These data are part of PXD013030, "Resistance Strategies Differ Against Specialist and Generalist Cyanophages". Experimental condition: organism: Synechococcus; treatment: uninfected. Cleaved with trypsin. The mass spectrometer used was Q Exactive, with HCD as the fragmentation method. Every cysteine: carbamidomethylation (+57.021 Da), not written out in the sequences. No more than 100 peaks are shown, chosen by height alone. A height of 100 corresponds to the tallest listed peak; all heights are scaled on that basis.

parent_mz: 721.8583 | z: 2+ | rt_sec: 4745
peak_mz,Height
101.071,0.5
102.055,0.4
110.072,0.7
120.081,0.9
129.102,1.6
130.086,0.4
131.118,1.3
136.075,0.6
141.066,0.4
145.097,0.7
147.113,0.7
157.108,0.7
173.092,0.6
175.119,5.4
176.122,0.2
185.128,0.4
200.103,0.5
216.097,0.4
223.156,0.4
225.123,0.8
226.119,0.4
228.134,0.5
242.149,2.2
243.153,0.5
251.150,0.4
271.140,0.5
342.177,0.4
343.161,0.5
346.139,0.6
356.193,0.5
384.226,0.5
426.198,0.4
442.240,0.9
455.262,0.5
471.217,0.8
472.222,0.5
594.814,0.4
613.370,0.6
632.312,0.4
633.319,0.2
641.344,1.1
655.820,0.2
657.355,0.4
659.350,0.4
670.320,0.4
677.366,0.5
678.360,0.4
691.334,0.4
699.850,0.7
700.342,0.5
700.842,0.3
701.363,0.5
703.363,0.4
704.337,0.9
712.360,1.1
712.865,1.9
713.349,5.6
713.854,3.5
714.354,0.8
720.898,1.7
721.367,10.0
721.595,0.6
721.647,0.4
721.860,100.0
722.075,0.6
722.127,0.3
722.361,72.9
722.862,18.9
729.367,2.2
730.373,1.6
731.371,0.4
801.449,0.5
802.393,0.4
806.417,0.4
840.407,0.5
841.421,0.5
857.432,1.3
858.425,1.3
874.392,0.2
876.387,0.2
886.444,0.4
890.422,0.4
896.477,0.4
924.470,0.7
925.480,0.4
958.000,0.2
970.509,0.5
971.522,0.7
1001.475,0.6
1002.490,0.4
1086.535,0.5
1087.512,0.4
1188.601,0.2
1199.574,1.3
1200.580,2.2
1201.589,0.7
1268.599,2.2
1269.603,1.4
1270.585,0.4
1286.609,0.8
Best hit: RGVEAQPWTQDR (90%)
Molecular formula: C61H95N21O20 | Error: -2.9 ppm | Intensity explained: 78% | Neutral mass: 1441.702 Da
Annotation: immonium Q 101.071; immonium E 102.055; y1-H2O+ 157.108; y1+ 175.119; y1+ isotope 176.122; internal-EAQP 426.198; b4+ 442.240; b6+ 641.344; parent-NH3++ 713.349; parent-NH3++ isotope 713.854; parent-NH3++ 2nd isotope 714.354; parent++ 721.860; parent++ isotope 722.361; parent++ 2nd isotope 722.862; y6+ 802.393; a8+ 896.477; b8+ 924.470; b8+ isotope 925.480; y8+ 1001.475; b11+ 1268.599; b11+ isotope 1269.603; y11+ 1286.609